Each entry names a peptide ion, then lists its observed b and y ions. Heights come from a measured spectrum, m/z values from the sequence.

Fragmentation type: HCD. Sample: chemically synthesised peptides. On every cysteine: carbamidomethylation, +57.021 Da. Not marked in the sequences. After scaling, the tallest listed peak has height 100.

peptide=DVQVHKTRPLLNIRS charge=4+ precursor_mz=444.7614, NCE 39
(106.050 18) "y1",(215.103 9) "b2",(262.151 9) "y2",(343.161 3) "b3",(357.221 2) "y9+++",
(375.235 11) "y3",(406.753 3) "y7++",(445.605 58) "y11+++",(478.628 6) "y12+++",(484.804 7) "y8++",
(489.278 23) "y4",(521.314 3) "y13+++",(535.327 60) "y9++",(557.665 2) "b14+++",(599.375 100) "y10++",
(602.362 13) "y5",(667.904 74) "y11++",(715.446 4) "y6",(717.439 16) "y12++",(781.468 2) "y13++",
(812.499 21) "y7"

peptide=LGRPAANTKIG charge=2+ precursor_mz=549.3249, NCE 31
(171.113 2) "b2",(189.123 12) "y2",(317.218 8) "y3",(327.214 15) "b3",(340.696 4) "b7++",
(391.219 10) "b8++",(418.266 2) "y4",(455.267 32) "b9++",(495.304 4) "b5",(511.809 100) "b10++",
(566.341 11) "b6",(680.384 32) "b7",(771.436 4) "y8",(781.432 71) "b8",(909.526 33) "b9"

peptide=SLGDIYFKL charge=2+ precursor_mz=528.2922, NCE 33
(132.102 7) "y1",(201.123 52) "b2",(258.145 11) "b3",(260.197 55) "y2",(373.172 14) "b4",
(407.265 31) "y3",(570.329 26) "y4",(683.413 19) "y5",(798.440 9) "y6",(855.461 100) "y7",
(968.545 2) "y8"

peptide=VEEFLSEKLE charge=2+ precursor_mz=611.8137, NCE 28
(148.060 8) "y1",(229.118 100) "b2",(261.145 3) "y2",(358.161 23) "b3",(389.239 13) "y3",
(505.229 8) "b4",(518.282 9) "y4",(605.314 46) "y5",(618.313 4) "b5",(705.345 2) "b6",
(718.398 32) "y6",(834.388 1) "b7",(865.467 24) "y7",(962.483 5) "b8",(994.509 37) "y8",
(1075.567 6) "b9",(1123.552 12) "y9"

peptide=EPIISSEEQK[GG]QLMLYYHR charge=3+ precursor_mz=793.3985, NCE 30
(175.119 20) "y1",(227.103 6) "b2",(312.178 22) "y2",(340.187 7) "b3",(376.198 2) "y5++",
(453.271 3) "b4",(475.241 38) "y3",(498.260 2) "y7++",(627.335 2) "b6",(628.312 2) "b10++",
(638.305 59) "y4",(683.358 12) "y9++",(747.388 8) "y10++",(751.389 53) "y5",(756.377 2) "b7",
(811.909 13) "y11++",(876.430 11) "y12++",(882.429 69) "y6",(885.420 2) "b8",(919.946 31) "y13++",
(963.462 100) "y14++",(995.513 42) "y7",(1020.004 32) "y15++",(1076.546 9) "y16++",(1123.572 37) "y8",
(1365.710 12) "y9",(1493.768 3) "y10"

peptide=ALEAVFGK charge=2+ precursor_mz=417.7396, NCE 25
(147.113 2) "y1",(185.128 49) "b2",(204.134 11) "y2",(314.171 6) "b3",(351.203 22) "y3",
(382.221 10) "y7++",(385.208 3) "b4",(450.271 9) "y4",(521.308 30) "y5",(650.351 100) "y6",
(763.435 4) "y7"

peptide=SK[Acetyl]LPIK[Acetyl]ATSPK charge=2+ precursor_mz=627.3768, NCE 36
(147.113 4) "y1",(244.166 12) "y2",(258.145 100) "b2",(331.198 8) "y3",(371.229 24) "b3",
(432.245 6) "y4",(442.266 17) "y8++",(468.282 1) "b4",(503.282 13) "y5",(673.388 21) "y6",
(786.472 7) "y7",(883.525 86) "y8",(996.609 22) "y9"

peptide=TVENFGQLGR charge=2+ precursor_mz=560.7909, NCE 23
(175.119 4) "y1",(201.123 89) "b2",(232.140 25) "y2",(330.166 20) "b3",(339.190 2) "y6++",
(345.224 17) "y3",(396.212 1) "y7++",(444.209 10) "b4",(460.733 34) "y8++",(473.283 8) "y4",
(510.267 8) "y9++",(530.305 66) "y5",(591.277 13) "b5",(648.299 1) "b6",(677.373 24) "y6",
(776.357 2) "b7",(791.416 37) "y7",(889.441 2) "b8",(920.458 100) "y8"

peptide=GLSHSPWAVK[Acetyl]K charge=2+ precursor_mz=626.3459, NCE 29
(147.113 29) "y1",(171.113 12) "b2",(258.145 2) "b3",(317.218 81) "y2",(395.204 19) "b4",
(416.287 20) "y3",(482.236 50) "b5",(487.324 14) "y4",(497.777 37) "y8++",(541.293 44) "y9++",
(553.293 3) "b10++",(597.835 8) "y10++",(673.403 3) "y5",(765.368 11) "b7",(770.456 100) "y6",
(836.405 20) "b8",(857.488 60) "y7",(935.473 38) "b9",(994.547 10) "y8",(1081.579 9) "y9",
(1105.579 16) "b10"